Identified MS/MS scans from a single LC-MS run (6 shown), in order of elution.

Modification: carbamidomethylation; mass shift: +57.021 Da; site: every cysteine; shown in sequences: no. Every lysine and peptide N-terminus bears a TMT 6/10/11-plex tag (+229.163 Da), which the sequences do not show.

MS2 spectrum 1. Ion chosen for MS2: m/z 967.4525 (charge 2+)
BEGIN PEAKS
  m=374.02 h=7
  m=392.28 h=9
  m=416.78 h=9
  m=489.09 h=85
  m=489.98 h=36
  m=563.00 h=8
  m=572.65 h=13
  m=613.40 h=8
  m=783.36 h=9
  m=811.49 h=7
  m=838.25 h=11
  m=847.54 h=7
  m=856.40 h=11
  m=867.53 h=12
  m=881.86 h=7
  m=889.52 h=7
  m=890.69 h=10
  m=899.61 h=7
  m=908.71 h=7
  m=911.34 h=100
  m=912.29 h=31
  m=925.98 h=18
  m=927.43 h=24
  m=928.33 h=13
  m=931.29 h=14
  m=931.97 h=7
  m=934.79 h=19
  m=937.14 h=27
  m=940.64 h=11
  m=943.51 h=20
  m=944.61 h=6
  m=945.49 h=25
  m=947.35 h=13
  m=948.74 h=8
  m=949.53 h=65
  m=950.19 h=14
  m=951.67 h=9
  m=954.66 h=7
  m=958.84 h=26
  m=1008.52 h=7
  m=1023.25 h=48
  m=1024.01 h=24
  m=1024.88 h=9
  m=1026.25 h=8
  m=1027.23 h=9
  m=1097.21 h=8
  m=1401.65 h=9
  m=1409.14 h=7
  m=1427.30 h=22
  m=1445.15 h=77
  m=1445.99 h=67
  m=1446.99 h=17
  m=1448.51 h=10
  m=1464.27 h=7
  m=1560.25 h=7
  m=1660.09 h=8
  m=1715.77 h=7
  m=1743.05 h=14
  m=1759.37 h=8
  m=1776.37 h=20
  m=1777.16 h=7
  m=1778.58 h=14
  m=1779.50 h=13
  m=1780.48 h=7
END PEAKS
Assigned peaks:
ion	m/z
y8	911.34
y9 +D	1026.25
b2 +GS	374.02
b3 +D	489.09
b9	1023.25
y9-H2O	1008.52
b3 M+1	489.98
y8 M+1	912.29
ID: GSDGSTSSDTTSNSFVR (confidence 0.90)
Calculated monoisotopic mass: 1932.8864 Da

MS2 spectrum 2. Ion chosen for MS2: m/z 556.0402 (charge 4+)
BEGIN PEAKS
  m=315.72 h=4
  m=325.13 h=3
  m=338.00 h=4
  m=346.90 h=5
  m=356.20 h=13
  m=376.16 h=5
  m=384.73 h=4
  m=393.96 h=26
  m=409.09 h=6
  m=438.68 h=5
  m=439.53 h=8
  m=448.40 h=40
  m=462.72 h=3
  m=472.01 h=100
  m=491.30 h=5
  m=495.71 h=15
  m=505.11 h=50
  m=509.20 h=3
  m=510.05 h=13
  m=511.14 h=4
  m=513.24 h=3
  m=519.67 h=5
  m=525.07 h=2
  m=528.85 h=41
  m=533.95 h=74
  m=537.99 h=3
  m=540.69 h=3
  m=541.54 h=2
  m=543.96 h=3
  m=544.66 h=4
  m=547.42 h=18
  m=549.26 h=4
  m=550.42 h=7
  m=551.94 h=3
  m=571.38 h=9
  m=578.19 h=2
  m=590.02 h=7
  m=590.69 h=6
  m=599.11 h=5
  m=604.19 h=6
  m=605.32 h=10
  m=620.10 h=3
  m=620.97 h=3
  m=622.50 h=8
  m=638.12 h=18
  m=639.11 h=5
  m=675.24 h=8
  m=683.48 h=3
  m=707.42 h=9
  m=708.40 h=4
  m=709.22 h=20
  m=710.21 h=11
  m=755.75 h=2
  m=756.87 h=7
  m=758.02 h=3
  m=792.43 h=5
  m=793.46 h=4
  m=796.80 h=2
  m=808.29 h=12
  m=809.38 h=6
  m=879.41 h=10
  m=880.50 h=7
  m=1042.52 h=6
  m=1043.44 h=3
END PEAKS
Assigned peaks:
ion	m/z
y2 +YR	338.00
y3 +A	409.09
y4 +T	510.05
y5 +Q	638.12
y6 +A	709.22
y7 +V	808.29
y8 +A	879.41
y9 +Y	1042.52
y10++ +I	578.19
b7++	533.95
b8+++ +I	393.96
b9+++ +Y	448.40
b10++ +A	707.42
b10+++	472.01
b11++ +V	756.87
b11+++	505.11
b12++ +A	792.43
b12+++	528.85
b13+++ +Q	571.38
y4 M+1	511.14
y5 M+1	639.11
y6 M+1	710.21
y7 M+1	809.38
y8 M+1	880.50
y9 M+1	1043.44
ID: REDMAPHIYAVAQTAYR (confidence 0.99)
Calculated monoisotopic mass: 2220.1313 Da

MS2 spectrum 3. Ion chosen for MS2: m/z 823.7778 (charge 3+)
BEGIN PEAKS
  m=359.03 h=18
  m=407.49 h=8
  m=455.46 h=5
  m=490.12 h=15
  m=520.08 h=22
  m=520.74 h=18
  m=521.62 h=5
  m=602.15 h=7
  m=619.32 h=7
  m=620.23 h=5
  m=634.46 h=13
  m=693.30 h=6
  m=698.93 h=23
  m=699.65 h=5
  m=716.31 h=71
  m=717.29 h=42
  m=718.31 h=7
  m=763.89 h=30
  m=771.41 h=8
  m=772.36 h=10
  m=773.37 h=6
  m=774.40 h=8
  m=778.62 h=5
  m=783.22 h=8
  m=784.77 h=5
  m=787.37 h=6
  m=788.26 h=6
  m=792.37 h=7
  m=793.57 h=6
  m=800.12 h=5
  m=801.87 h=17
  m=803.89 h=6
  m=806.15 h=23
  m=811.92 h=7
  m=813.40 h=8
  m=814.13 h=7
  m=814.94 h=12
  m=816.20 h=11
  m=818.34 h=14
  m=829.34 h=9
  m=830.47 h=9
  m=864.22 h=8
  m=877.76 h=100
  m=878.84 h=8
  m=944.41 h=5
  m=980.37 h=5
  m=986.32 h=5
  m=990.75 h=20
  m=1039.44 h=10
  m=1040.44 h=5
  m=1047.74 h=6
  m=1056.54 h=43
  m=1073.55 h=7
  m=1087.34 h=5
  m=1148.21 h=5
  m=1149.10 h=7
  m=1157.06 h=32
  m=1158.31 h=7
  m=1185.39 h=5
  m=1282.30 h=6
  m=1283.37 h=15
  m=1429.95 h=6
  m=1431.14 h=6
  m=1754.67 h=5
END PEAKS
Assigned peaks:
ion	m/z
y2 +NK	490.12
y3 +E	619.32
y4 +P	716.31
y5 +L	829.34
y6 +D	944.41
y7 +E	1073.55
y14++	1056.54
b1 +E	359.03
b3 +PK	813.40
b5 +PE	1039.44
b5++	520.08
b7++ +PM	634.46
b8++ +E	698.93
b9++ +E	763.89
b11++ +DL	877.76
b13++ +PE	990.75
y8-NH3	1185.39
y11-H2O++	771.41
b10-H2O++	811.92
y4 M+1	717.29
b5 M+1	1040.44
ID: EPKPEPMEEDLPENK (confidence 0.99)
Calculated monoisotopic mass: 2468.3077 Da

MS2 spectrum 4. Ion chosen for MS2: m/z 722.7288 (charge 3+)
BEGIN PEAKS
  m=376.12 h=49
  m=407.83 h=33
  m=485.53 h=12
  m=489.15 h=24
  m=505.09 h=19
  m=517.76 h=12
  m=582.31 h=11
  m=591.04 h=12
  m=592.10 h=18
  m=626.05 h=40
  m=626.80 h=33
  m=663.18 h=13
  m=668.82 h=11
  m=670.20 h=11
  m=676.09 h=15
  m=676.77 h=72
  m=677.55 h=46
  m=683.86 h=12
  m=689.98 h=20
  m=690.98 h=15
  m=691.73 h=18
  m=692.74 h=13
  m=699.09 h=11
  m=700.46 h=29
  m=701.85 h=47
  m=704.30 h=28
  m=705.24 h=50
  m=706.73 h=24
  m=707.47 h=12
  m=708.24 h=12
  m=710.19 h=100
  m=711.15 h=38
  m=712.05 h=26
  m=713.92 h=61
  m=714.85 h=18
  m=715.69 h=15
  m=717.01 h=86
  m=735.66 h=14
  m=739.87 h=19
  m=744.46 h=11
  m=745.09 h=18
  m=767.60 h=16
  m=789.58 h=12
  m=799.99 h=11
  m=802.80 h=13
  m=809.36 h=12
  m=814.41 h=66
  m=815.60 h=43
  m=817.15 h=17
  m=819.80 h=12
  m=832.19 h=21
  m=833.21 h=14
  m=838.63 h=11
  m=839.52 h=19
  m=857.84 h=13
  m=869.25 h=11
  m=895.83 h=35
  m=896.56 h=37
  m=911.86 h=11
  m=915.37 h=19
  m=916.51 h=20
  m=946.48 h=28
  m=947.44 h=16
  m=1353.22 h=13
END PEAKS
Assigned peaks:
ion	m/z
y1 +K	376.12
y2 +L	489.15
y5 +PDL	814.41
y5++	407.83
y6 +T	915.37
b9++	591.04
b10++ +A	626.05
b11++ +T	676.77
b14++ +PDL	839.52
b15++ +L	895.83
b8-H2O++	517.76
y5 M+1	815.60
ID: TFPSDSSTQATPDLLK (confidence 0.90)
Calculated monoisotopic mass: 2165.1622 Da

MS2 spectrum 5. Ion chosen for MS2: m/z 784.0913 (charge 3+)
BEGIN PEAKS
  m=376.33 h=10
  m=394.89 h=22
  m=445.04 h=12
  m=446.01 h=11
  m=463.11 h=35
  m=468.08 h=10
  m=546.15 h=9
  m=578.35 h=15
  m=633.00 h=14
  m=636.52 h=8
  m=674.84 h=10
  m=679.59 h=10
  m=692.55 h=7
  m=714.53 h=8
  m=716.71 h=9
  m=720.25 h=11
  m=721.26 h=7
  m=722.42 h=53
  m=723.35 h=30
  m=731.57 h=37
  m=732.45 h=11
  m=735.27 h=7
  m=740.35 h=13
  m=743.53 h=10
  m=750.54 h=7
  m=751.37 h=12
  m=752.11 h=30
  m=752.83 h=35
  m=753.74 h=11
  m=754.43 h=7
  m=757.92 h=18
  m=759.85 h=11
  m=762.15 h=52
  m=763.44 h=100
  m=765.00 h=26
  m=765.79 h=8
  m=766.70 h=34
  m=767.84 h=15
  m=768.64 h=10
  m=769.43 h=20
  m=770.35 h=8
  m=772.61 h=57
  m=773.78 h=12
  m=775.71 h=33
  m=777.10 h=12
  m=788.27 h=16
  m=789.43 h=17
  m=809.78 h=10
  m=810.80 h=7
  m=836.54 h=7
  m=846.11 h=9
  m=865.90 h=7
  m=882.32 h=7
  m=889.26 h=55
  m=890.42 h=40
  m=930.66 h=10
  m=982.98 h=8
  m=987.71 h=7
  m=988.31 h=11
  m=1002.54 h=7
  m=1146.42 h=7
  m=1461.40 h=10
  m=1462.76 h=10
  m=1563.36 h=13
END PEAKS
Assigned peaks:
ion	m/z
y1 +K	376.33
y2 +S	463.11
y3 +D	578.35
y5 +PL	788.27
y5++	394.89
y6 +T	889.26
y7 +I	1002.54
b3 +TSQ	546.15
b4 +S	633.00
b11++	674.84
b12 +I	1461.40
b12++	731.57
b17++	988.31
b5-H2O	762.15
b12-H2O++	722.42
b13-H2O++	772.61
y2-H2O or y6++	445.04
y6 M+1	890.42
ID: TSQSFPPTGDTITPLDSK (confidence 0.90)
Calculated monoisotopic mass: 2349.2470 Da

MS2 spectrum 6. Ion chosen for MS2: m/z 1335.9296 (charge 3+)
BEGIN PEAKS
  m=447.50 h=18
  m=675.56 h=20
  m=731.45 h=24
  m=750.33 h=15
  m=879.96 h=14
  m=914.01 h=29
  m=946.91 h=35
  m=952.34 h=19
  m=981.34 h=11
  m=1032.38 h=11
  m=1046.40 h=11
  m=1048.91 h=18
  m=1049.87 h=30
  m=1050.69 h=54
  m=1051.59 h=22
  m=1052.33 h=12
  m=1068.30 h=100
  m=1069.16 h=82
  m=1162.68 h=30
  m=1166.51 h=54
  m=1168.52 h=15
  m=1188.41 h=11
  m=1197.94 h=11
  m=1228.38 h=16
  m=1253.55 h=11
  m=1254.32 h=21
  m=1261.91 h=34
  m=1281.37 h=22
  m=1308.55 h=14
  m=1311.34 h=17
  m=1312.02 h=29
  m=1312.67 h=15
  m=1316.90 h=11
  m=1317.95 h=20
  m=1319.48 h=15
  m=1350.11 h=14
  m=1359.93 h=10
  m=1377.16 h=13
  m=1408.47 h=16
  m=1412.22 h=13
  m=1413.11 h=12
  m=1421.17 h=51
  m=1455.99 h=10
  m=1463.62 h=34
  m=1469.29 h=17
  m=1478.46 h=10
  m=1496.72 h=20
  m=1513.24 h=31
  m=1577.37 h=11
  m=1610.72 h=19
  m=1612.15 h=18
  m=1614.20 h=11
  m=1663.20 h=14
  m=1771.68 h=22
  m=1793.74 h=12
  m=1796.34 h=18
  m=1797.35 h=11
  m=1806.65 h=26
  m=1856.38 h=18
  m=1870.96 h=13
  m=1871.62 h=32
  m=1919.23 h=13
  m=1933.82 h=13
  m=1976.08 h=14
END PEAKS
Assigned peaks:
ion	m/z
y2 +AK	447.50
y7	1050.69
y11++	675.56
y12 +N	1463.62
y17++	946.91
y19++ +PF	1068.30
y22++ +SGN	1197.94
y23++ +E	1261.91
y24++ +D	1319.48
y27++ +WSD	1513.24
y32++	1796.34
b5	750.33
b8 +TEW	1166.51
b9 +S	1253.55
b27++	1478.46
y7-H2O	1032.38
b17-H2O++	1048.91
y25++ or b25-H2O++	1377.16
y7 M+1	1051.59
ID: GQTYATEWSDDESGNPFGGNEANGGANPFEDDAK (confidence 0.90)
Calculated monoisotopic mass: 4004.7615 Da

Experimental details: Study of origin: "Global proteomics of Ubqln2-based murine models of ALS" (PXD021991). Species listed for the study: Homo sapiens and Mus musculus. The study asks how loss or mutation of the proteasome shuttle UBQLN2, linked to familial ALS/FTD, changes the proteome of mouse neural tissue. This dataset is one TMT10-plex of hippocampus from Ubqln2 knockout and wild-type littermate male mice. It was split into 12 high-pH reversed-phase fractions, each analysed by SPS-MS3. The sample: material: hippocampus; tmt channels: Ubqln2 knockout and wild type littermates mixed; method: TMT10-plex SPS-MS3, Orbitrap Fusion; fraction: 6. Proteins were subjected to digestion with trypsin. How were the ions fragmented? By CID. Fragments were measured at unit resolution, so match them within 0.5 m/z.